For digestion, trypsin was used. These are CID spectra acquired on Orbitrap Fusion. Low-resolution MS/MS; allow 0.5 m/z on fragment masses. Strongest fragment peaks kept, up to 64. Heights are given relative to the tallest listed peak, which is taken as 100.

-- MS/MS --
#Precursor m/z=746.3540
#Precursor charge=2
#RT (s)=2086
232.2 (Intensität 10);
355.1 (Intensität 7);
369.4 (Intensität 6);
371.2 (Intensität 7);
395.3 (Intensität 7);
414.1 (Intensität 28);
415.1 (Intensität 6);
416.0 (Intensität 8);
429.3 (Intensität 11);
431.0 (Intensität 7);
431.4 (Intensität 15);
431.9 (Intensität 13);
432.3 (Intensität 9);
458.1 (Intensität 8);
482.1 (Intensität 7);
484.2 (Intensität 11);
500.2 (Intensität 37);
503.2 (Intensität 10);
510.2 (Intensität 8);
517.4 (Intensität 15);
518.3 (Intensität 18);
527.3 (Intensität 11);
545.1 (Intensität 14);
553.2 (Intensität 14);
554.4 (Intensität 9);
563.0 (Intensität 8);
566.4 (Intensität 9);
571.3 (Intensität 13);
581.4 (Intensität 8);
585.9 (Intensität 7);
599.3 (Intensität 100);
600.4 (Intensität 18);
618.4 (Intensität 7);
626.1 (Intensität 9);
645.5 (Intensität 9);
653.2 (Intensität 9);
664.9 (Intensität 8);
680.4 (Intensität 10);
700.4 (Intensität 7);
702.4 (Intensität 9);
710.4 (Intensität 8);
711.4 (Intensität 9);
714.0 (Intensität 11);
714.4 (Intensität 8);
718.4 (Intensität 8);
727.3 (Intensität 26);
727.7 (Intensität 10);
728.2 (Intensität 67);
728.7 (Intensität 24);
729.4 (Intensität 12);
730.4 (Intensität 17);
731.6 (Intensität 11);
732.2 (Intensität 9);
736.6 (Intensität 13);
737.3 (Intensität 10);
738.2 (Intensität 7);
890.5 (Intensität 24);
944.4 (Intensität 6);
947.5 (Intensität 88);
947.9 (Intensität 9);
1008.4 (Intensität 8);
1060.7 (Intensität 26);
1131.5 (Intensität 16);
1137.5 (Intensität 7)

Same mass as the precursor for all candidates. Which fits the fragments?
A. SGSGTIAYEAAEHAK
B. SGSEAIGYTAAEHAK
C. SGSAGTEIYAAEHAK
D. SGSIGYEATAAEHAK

Option B: SGSEAIGYTAAEHAK. Series b and y, matched ions: 9 for A, 15 for B, 9 for C and 8 for D.

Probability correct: 0.99
Peaks accounted for: 355.1: y3, 484.2: y4, 626.1: y6, 727.3: y7, 890.5: y8, 947.5: y9, 1060.7: y10, 1131.5: y11, 566.4: y11²⁺, 232.2: b3, 431.9: b5, 545.1: b6, 1008.4: b11, 1137.5: b12, 414.1: b5-H2O, 527.3: b6-H2O, 737.3: prec-H2O²⁺, 415.1: b5-H2O+i